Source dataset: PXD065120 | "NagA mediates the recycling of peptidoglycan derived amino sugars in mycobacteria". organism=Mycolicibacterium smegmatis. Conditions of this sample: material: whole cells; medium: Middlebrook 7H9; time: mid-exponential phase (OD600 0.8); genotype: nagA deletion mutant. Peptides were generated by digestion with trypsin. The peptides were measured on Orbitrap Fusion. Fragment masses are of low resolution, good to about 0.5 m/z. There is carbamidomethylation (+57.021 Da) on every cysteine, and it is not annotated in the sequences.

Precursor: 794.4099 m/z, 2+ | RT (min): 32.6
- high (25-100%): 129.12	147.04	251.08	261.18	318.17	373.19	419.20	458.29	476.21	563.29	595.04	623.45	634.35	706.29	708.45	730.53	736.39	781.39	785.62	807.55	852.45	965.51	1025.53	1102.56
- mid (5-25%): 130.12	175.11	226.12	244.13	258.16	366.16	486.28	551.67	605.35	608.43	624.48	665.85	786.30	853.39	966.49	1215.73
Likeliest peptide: KEDLHLAFASGTGNK - 0.99
Molecular formula: C69H110N20O23
Theoretical neutral mass: 1586.8053 Da
Error: -0.0 ppm
Backbone bonds with an ion: 14 of 14
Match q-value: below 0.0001
Order not shown by the fragments: none
Peak identities: y1-H2O (129.12) | y1 (147.04) | y2-NH3 (244.13) | b2 (258.16) | y2 (261.18) | y3 (318.17) | b3 (373.19) | y4 (419.20) | y5 (476.21) | b4 (486.28) | y11(2+) (551.67) | y6 (563.29) | b5-H2O (605.35) | y12(2+) (608.43) | b5 (623.45) | b5+i (624.48) | y7 (634.35) | y13(2+) (665.85) | a6 (708.45) | y14(2+) (730.53) | b6 (736.39) | y8 (781.39) | p-H2O(2+) (785.62) | b7 (807.55) | y9 (852.45) | y9+i (853.39) | y10 (965.51) | y10+i (966.49) | b9 (1025.53) | y11 (1102.56) | y12 (1215.73)